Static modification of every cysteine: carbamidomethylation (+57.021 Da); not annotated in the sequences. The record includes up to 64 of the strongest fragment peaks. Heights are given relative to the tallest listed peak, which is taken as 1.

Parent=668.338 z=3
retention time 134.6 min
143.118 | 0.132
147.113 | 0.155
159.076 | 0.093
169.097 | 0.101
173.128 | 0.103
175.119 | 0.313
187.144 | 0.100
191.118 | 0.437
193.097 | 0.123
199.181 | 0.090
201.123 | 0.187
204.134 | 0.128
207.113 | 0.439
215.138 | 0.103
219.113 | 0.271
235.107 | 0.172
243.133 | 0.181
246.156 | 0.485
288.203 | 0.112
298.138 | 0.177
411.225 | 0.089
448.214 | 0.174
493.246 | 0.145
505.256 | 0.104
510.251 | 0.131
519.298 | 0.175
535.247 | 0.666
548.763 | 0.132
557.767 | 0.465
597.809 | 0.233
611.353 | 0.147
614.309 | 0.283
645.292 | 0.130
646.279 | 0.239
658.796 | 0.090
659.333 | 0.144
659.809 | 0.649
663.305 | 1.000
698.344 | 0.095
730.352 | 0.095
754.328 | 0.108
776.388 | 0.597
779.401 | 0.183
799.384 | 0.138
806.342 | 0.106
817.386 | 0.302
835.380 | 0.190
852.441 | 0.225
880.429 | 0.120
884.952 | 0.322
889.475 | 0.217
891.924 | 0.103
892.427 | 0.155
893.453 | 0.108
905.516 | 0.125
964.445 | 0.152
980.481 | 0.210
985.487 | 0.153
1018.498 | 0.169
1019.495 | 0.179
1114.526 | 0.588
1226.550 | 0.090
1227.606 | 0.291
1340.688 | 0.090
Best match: SFGGRPGASPAELLQSSDAR
Probability correct: 99%
Mods: none | Chemical formula: C84H135N27O30 | Calculated monoisotopic mass: 2001.9868 Da | Matched intensity: 56% | Bonds covered: 10 of 19 | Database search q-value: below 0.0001 | Measured neutral mass: 2001.992 Da | Order not shown by the fragments: S1-F2, G3-R5, P6-A11, S17-D18
Fragment annotation: y1 (175.12); y2 (246.16); y4 (448.21); y5 (535.25); y6 (663.31); y7 (776.39); y8 (889.48); y18++ (884.95); b2 (235.11); b5 (505.26); b11 (985.49); b11++ (493.25); b12 (1114.53); b12++ (557.77); b13 (1227.61); b13++ (614.31); b14 (1340.69); y6-H2O (645.29); y6-NH3 (646.28); b9-H2O (799.38); b12-H2O++ (548.76); a2 (207.11); internal-AS (159.08); internal-PA (169.10); internal-EL-CO (215.14); internal-EL (243.13); internal-PAE (298.14); internal-PAEL (411.23)

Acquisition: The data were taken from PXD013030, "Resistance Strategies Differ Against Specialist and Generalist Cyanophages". Proteins were subjected to digestion with trypsin. The peptide ions were fragmented by HCD; the mass spectrometer was Q Exactive.